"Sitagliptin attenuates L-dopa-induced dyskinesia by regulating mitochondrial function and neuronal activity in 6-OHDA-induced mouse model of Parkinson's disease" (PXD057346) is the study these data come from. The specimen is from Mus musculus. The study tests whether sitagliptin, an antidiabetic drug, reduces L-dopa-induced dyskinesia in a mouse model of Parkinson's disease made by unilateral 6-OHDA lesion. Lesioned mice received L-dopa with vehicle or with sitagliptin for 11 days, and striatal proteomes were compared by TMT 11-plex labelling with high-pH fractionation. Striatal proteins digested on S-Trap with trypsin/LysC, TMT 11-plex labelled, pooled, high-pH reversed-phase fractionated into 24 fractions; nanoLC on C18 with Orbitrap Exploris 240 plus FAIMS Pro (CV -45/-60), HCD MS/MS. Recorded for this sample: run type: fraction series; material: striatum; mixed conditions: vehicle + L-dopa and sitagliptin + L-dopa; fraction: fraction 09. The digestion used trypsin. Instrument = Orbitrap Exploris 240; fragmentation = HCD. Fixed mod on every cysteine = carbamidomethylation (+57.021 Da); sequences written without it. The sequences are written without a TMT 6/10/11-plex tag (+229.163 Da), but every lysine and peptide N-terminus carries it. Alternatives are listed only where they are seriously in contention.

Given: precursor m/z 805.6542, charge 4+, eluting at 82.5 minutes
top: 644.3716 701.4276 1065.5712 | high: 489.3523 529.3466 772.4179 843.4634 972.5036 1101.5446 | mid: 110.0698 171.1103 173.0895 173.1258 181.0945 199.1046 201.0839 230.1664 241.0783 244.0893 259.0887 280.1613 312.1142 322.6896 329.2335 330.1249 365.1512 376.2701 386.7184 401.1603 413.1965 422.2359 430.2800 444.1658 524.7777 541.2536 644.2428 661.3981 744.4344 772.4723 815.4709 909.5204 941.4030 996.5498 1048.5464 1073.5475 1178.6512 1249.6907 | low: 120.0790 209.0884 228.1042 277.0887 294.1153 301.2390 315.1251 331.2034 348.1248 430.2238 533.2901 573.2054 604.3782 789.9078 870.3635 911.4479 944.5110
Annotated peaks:
  376.2701 y(1) +K
  489.3523 y(2) +L
  604.3782 y(3) +D
  701.4276 y(4) +P
  909.5204 y(6) +HA
  996.5498 y(7) +S
  1065.5712 y(8) +S(-h2o)
  533.2901 y(8)(2+)
  1178.6512 y(9) +I
  1249.6907 y(10) +A
  789.9078 y(13)(2+) +AEE
  911.4479 y(15)(2+) +DQ
  329.2335 b(1) +V
  430.2800 b(2) +T
  529.3466 b(3) +V
  644.3716 b(4) +D
  843.4634 b(6) +QA
  972.5036 b(7) +E
  1101.5446 b(8) +E
  1048.5464 y(8)-17
  524.7777 y(8)-17(2+)
  301.2390 a(1)
  815.4709 a(6)
  944.5110 a(7)
  1073.5475 a(8)
  171.1103 internal PT-28
  173.0895 internal AE-28
  181.0945 internal PT-18
  199.1046 internal PT
  201.0839 internal AE
  241.0783 internal EE-18
  244.0893 internal DQ
  259.0887 internal EE
  294.1153 internal S(-h2o)SH
  312.1142 internal AEE-18
  315.1251 internal DQA
  330.1249 internal AEE
  365.1512 internal S(-h2o)SHA
  401.1603 internal AEEA
  413.1965 internal PTVD
  444.1658 internal DQAE
  541.2536 internal PTVDQ
  110.0698 imm. H
  230.1664 tag ion
Best hit: VTVDQAEEPTVDQAEEAIS(-h2o)SHAPDLK, probability 85%
Formula: C133[13C]8H225N33[15N]2O50; Calculated monoisotopic mass: 3218.6349 Da; Bonds covered: 18 of 25; Protein match: A-kinase anchor protein 5 (Akap5, D3YVF0); Location: 611-636; Order not fixed by the main ion series: Q5-A6, P9-V11, D12-Q13, A14-E16, H21-A22